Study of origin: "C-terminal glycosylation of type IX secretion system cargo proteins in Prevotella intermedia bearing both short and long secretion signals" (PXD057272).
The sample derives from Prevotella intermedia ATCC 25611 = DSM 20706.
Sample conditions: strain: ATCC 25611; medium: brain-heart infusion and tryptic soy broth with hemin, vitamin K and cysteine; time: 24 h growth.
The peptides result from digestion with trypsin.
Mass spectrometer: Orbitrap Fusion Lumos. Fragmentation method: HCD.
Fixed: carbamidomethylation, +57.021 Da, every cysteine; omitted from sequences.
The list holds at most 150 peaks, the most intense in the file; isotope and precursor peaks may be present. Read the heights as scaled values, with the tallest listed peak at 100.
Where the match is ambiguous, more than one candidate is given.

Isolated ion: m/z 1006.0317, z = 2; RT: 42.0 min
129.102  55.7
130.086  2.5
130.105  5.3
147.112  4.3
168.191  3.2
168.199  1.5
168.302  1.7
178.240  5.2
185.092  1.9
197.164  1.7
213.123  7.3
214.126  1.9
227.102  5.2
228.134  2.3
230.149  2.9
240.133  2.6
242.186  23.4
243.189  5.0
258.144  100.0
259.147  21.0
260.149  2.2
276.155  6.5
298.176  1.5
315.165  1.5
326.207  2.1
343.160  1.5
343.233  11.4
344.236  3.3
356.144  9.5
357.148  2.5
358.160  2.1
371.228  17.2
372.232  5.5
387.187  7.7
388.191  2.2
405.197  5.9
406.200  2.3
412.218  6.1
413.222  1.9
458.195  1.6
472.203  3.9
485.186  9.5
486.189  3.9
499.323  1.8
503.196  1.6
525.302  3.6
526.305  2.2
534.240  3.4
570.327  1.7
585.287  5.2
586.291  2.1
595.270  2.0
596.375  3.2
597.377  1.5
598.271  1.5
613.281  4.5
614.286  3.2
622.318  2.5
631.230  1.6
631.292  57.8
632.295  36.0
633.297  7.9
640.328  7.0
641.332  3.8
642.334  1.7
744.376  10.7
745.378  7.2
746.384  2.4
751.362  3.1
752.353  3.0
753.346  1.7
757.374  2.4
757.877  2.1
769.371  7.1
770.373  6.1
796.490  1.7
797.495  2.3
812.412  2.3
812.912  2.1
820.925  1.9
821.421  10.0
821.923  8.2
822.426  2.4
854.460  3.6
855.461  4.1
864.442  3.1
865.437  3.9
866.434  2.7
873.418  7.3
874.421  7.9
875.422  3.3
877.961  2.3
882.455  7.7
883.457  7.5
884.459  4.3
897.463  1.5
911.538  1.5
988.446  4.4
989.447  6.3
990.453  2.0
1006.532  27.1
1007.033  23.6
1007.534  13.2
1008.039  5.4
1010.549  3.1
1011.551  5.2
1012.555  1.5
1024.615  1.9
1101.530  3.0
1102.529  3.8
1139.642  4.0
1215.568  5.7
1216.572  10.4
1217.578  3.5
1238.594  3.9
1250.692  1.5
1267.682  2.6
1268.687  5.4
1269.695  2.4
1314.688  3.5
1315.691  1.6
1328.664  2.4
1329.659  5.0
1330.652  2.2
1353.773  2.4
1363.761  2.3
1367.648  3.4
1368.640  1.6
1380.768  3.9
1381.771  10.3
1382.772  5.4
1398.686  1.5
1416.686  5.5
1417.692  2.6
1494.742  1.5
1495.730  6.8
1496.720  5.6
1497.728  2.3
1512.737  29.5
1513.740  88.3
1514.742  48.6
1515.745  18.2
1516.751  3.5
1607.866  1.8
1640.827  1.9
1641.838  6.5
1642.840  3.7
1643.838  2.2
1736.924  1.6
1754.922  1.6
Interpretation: SGLLKPSINLDELPEEEK
Confidence: 99%
Competing matches: none
Modifications: none
Molecular formula: C88H147N21O32
Calculated mass: 2010.0521 Da
Precursor mass error: -1.6 ppm
Cleavages seen: 15 of 17
Observed mass: 2010.049 Da
Assignments:
y1 147.112
y2 276.155
y3 405.197
y4 534.240
y5 631.292
y6 744.376
y7 873.418
y8 988.446
y9 1101.530
y10 1215.568
y11 1328.664
y13 1512.737
y14 1640.827
y14++ 820.925
b3 258.144
b4 371.228
b5 499.323
b6 596.375
b8 796.490
b12 1267.682
b13 1380.768
y1-H2O 129.102
y1-NH3 130.086
y3-H2O 387.187
y5-H2O 613.281
y13-H2O 1494.742
y14-NH3++ 812.412
b3-H2O 240.133
a3 230.149
a4 343.233
PS internal 185.092
PE internal 227.102
IN internal 228.134
LK internal 242.186
PSI internal 298.176
SIN internal 315.165
NLD internal 343.160
PEE internal 356.144
LDE internal 358.160
PSIN internal 412.218
NLDE internal 472.203
PEEE internal 485.186
PSINL internal 525.302
PSINLD internal 640.328
y1-H2O 13C 130.105
LK internal 13C 243.189
b3 13C 259.147
b3 13C2 260.149
a4 13C 344.236
PEE internal 13C 357.148
b4 13C 372.232
y3-H2O 13C 388.191
y3 13C 406.200
PSIN internal 13C 413.222
PEEE internal 13C 486.189
PSINL internal 13C 526.305
b6 13C 597.377
y5-H2O 13C 614.286
y5 13C 632.295
y5 13C2 633.297
PSINLD internal 13C 641.332
PSINLD internal 13C2 642.334
y6 13C 745.378
y6 13C2 746.384
y14-NH3++ 13C 812.912
y7 13C 874.421
y7 13C2 875.422
y9 13C 1102.529